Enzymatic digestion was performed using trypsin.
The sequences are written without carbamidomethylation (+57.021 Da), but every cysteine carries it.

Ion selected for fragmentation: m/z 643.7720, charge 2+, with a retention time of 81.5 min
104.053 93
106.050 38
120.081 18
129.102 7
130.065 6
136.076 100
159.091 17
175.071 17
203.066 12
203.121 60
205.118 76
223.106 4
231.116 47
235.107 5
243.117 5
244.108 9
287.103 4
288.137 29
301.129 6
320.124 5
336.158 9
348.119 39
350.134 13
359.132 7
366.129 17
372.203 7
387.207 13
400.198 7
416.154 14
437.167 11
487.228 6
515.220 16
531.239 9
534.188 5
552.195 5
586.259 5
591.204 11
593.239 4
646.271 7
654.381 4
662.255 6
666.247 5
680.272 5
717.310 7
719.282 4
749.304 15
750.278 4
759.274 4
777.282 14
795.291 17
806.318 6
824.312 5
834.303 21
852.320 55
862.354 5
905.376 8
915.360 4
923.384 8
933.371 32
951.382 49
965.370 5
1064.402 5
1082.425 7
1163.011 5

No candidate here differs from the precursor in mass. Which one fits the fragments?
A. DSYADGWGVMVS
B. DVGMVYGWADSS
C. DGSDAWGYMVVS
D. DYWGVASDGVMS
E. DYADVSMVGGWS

A, that is, DSYADGWGVMVS.

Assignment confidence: 99%
Peak annotations: 104.053 (immonium M), 106.050 (y1), 136.076 (immonium Y), 159.091 (immonium W), 175.071 (a2), 203.066 (b2), 203.121 (internal VM-28), 205.118 (y2), 231.116 (internal VM), 235.107 (internal YA), 244.108 (internal GW), 288.137 (internal GVM), 301.129 (internal GWG), 336.158 (y3), 348.119 (b3-18), 350.134 (internal YAD), 359.132 (internal DGW), 366.129 (b3), 387.207 (internal GVMV), 400.198 (internal GWGV), 416.154 (internal DGWG), 437.167 (b4), 534.188 (b5-18), 552.195 (b5), 591.204 (b6-18), 777.282 (b7-18), 795.291 (b7), 834.303 (b8-18), 852.320 (b8), 923.384 (a9), 933.371 (b9-18), 951.382 (b9), 1082.425 (b10)